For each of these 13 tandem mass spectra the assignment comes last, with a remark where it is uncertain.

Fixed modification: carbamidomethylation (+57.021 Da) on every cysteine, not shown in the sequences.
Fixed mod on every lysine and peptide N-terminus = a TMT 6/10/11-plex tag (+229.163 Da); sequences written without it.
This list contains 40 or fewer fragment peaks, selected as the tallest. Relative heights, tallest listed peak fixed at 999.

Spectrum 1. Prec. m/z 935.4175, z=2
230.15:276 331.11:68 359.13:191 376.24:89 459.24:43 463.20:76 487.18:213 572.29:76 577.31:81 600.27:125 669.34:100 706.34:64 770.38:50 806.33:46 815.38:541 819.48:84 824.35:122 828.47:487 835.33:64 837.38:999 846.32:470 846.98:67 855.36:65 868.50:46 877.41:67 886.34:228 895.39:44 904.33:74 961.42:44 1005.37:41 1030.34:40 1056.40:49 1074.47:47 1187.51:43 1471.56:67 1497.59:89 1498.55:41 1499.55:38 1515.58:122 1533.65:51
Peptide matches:
- EQLS[+79.9663]TS[+79.9663]EENSK (0.90)
- EQLST[+79.9663]S[+79.9663]EENSK (0.05)
Localization is not certain.
Monoisotopic mass: 1868.8212 Da
Precursor mass error: -0.4 ppm
Cleavages seen: 9 of 10
Order taken from the database: S4-T5
Ion assignments under the best match:
  886.34 prec-H3PO4++
  487.18 b2
  359.13 b1
  600.27 b3
  669.34 b4-H3PO4
  376.24 y1
  577.31 y3
  463.20 y2
  572.29 a3
  904.33 y6-H3PO4
  331.11 a1
  835.33 y5
  706.34 y4
  770.38 b5-H3PO4
  868.50 b5
  459.24 a2
  1005.37 y7-H3PO4

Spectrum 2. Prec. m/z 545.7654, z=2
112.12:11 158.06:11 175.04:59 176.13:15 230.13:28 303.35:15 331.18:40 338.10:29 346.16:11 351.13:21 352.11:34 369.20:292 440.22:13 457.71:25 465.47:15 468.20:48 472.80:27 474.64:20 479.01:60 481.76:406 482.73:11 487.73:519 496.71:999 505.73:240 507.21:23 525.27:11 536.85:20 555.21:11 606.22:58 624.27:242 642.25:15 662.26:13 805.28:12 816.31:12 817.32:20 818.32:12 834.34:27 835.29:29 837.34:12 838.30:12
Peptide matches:
- THSS[+79.9663]PPR (0.95)
Monoisotopic mass: 1089.5171 Da
Precursor mass error: -0.8 ppm
Cleavages seen: 4 of 6
Order taken from the database: S3-S4
Ion assignments:
  496.71 prec-H3PO4++
  369.20 y3
  624.27 b4-H3PO4
  175.04 y1
  606.22 y5-NH3
  468.20 b2
  331.18 b1
  352.11 y3-NH3
  351.13 y3-H2O
  662.26 y6-H3PO4
  525.27 y5-H3PO4

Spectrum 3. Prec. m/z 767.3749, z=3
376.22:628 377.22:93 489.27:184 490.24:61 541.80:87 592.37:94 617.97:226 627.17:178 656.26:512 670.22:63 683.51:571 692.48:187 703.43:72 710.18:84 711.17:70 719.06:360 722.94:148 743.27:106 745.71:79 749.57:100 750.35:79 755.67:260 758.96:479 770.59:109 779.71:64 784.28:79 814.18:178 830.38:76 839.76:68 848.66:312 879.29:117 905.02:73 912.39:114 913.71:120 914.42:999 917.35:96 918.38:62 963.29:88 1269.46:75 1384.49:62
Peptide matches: not identified

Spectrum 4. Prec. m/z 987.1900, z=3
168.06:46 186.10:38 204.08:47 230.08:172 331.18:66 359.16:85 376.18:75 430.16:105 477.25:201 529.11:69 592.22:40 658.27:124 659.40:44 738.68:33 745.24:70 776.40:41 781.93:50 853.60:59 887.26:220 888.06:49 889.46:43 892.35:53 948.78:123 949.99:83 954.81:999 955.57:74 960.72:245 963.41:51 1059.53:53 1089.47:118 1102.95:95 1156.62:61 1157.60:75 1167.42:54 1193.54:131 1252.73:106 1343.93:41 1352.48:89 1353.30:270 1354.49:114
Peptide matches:
- EAVESFAGS[+79.9663]PLSYRPVAIALDTK (0.98)
Monoisotopic mass: 2958.5509 Da
Precursor mass error: -0.9 ppm
Cleavages seen: 15 of 22
Order taken from the database: G8-S9, P10-L11, S12-R14, P15-A17, A19-L20
Ion assignments:
  954.81 prec-H3PO4+++
  887.26 y14++
  477.25 y2
  1193.54 b21-H3PO4++
  658.27 b4
  1089.47 b9-H3PO4
  430.16 b2
  1102.95 y19-H3PO4++
  359.16 b1
  376.18 y1
  745.24 b5
  529.11 b3
  331.18 a1
  1156.62 y9
  853.60 b14-H3PO4++
  892.35 b6
  963.41 b7
  781.93 y12++
  659.40 b4 isotope
  889.46 y6
  776.40 y5
  592.22 y3

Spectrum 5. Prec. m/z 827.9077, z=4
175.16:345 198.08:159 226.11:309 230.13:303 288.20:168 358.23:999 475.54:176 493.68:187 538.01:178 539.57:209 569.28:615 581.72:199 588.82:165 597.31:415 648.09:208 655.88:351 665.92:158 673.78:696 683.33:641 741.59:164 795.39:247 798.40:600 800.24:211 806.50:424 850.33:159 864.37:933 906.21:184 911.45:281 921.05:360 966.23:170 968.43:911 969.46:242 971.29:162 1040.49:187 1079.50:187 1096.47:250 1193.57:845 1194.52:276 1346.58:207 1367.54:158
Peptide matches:
- QPPGTQQSHSS[+79.9663]PGEITSSPQGLDNPALLR (0.30)
- QPPGT[+79.9663]QQSHSSPGEITSSPQGLDNPALLR (0.30)
- QPPGTQQS[+79.9663]HSSPGEITSSPQGLDNPALLR (0.25)
- QPPGTQQSHS[+79.9663]SPGEITSSPQGLDNPALLR (0.10)
Localization is not certain.
Ion assignments under the best match:
  358.23 b1
  864.37 b14++
  968.43 y9
  1193.57 y11
  673.78 b11-H3PO4++
  683.33 y6
  569.28 y5
  798.40 y7
  597.31 y11++
  921.05 b15++
  175.16 y1
  911.45 y8
  1194.52 y11 isotope
  1096.47 y10
  969.46 y9 isotope
  800.24 b13++
  1346.58 b11-H3PO4
  1079.50 y10-NH3 or y21-H3PO4++
  966.23 b17-H3PO4++
  288.20 y2
  971.29 b16++
  1367.54 y13

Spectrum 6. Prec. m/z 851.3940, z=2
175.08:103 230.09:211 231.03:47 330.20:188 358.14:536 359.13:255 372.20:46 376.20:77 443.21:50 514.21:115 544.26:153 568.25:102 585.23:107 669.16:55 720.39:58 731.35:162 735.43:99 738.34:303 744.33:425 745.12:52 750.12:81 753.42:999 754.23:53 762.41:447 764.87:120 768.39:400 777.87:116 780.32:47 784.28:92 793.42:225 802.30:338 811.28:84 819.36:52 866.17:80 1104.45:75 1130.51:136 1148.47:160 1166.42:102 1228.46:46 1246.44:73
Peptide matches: unassigned

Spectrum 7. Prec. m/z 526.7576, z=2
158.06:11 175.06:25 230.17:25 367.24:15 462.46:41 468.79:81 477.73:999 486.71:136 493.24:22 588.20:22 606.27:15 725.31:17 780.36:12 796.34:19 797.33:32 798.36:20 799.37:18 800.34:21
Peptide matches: unassigned

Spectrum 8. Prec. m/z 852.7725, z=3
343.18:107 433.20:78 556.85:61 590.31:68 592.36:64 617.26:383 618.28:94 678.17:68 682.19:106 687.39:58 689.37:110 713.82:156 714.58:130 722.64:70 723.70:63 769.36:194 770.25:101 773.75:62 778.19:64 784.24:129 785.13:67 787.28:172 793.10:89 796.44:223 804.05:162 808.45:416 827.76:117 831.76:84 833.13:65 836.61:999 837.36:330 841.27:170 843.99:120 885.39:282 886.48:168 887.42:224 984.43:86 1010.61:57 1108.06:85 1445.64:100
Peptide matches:
- IPEISIQDM[+15.9949]TAQVTS[+79.9663]PSGK (0.98)
Monoisotopic mass: 2555.2960 Da
Precursor mass error: -0.1 ppm
Cleavages seen: 11 of 18
Order taken from the database: P2-I4, I6-Q7, D8-T10, P16-S17, G18-K19
Ion assignments:
  836.61 b13++
  617.26 y4
  885.39 y6
  887.42 b14++
  769.36 b5
  787.28 y6-H3PO4 or b12++
  713.82 b11-H2O++
  784.24 y5
  343.18 b1
  682.19 b4
  770.25 b5 isotope
  618.28 y4 isotope
  984.43 y7
  433.20 y2
  722.64 b11++
  678.17 b10-H2O++
  785.13 y5 isotope
  592.36 y9++
  773.75 y12++
  556.85 y8++
  687.39 b10++
  1010.61 b7

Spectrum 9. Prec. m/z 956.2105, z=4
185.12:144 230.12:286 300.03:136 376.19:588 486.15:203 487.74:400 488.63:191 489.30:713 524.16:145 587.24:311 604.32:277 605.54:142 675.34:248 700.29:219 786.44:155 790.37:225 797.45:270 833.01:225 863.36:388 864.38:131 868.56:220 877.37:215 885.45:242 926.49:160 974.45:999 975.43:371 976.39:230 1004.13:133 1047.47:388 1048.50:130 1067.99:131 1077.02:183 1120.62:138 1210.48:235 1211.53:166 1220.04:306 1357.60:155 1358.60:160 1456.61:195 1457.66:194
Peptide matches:
- ELDLYLAYFVHAADSSQSES[+79.9663]PSQPSDADIK (0.70)
- ELDLYLAYFVHAADSSQSESPS[+79.9663]QPSDADIK (0.10)
- ELDLYLAYFVHAADSSQS[+79.9663]ESPSQPSDADIK (0.05)
Localization is not certain.
Ion assignments under the best match:
  974.45 y7
  489.30 y2
  376.19 y1
  487.74 y7++
  863.36 b5
  1047.47 b7
  975.43 y7 isotope
  587.24 b3
  1220.04 b20-H3PO4++
  604.32 y3
  797.45 b11++
  675.34 y4
  1210.48 b8
  790.37 y5
  833.01 b12++
  868.56 b13++
  700.29 b4
  877.37 y6
  1456.61 b10
  1457.66 b10 isotope
  1077.02 b17++
  1211.53 b8 isotope
  1358.60 b9 isotope
  786.44 y13-H3PO4++
  1357.60 b9
  524.16 b7++
  1120.62 b18++
  1004.13 b16-H2O++
  864.38 b5 isotope
  1067.99 b17-H2O++
  1048.50 b7 isotope

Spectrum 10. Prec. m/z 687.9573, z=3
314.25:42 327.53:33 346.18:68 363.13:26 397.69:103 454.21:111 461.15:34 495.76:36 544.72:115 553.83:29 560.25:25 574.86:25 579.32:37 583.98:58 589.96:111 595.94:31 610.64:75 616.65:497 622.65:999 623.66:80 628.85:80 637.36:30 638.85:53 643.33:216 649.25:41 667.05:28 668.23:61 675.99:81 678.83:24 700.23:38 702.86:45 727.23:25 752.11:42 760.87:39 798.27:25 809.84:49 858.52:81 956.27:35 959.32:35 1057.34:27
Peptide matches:
- S[+79.9663]RTAS[+79.9663]LTSAAS[+79.9663]VDGNR (0.80)
- SRT[+79.9663]AS[+79.9663]LTSAAS[+79.9663]VDGNR (0.15)
Localization is not certain.
Ion assignments under the best match:
  544.72 b7-H2O++
  454.21 b6-H3PO4++
  397.69 b5-H3PO4++
  858.52 y9-H3PO4 or b13++
  346.18 y3
  668.23 b10++
  583.98 b9-H3PO4++
  809.84 b13-H3PO4++
  702.86 b11-H3PO4++
  314.25 b4-H3PO4++
  700.23 y7-H3PO4
  956.27 y9
  461.15 y4
  637.36 b3-NH3
  553.83 b7++
  1057.34 y10
  363.13 b4++
  798.27 y7
  560.25 y5
  727.23 y6

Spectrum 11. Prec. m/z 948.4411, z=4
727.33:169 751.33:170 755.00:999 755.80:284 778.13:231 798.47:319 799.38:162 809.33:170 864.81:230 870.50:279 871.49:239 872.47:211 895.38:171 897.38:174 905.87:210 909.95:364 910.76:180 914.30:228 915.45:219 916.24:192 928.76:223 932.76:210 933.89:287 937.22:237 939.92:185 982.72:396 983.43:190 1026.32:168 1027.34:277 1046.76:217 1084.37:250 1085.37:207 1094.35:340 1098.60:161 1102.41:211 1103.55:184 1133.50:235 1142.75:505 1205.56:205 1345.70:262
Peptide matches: none found

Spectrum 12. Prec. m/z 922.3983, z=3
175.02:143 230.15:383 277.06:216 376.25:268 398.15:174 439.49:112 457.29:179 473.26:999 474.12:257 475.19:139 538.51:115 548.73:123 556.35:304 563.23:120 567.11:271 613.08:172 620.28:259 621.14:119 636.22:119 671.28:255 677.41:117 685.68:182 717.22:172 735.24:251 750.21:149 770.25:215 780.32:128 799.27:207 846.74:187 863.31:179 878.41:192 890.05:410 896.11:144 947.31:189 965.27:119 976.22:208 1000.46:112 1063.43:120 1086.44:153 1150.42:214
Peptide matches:
- S[+79.9663]VAS[+79.9663]NQSEM[+15.9949]EFSSLQDM[+15.9949]PK (0.85)
- S[+79.9663]VASNQS[+79.9663]EM[+15.9949]EFSSLQDM[+15.9949]PK (0.10)
Localization is not certain.
Monoisotopic mass: 2764.1780 Da
Precursor mass error: -1.8 ppm
Cleavages seen: 9 of 18
Order taken from the database: S1-A3, S4-Q6, S7-F11, S13-L14
Ion assignments under the best match:
  473.26 y2
  890.05 prec-H3PO4+++
  567.11 b3
  376.25 y1
  620.28 y3
  474.12 y2 isotope
  735.24 y4
  1150.42 y8
  976.22 b6
  799.27 b11-H2O++
  846.74 b13-H3PO4++
  685.68 b10-H3PO4++
  863.31 y5
  398.15 b2-H3PO4
  717.22 y4-H2O
  1086.44 y17-H3PO4++
  750.21 b5-H3PO4
  1063.43 y7
  636.22 b4-H3PO4
  965.27 b7-H3PO4

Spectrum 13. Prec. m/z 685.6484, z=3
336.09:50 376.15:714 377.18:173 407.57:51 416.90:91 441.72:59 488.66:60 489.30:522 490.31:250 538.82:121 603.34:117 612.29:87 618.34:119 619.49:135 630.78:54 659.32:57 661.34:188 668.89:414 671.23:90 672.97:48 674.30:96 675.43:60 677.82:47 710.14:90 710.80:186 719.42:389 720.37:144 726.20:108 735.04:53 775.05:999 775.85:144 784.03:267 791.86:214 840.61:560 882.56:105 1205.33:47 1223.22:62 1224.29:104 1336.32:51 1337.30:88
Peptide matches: none found

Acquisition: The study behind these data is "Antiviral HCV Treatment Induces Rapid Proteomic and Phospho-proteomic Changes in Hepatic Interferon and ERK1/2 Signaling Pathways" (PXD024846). The sample comes from Homo sapiens. Spectrometer: Orbitrap Fusion. Fragment m/z values are accurate only to about 0.5.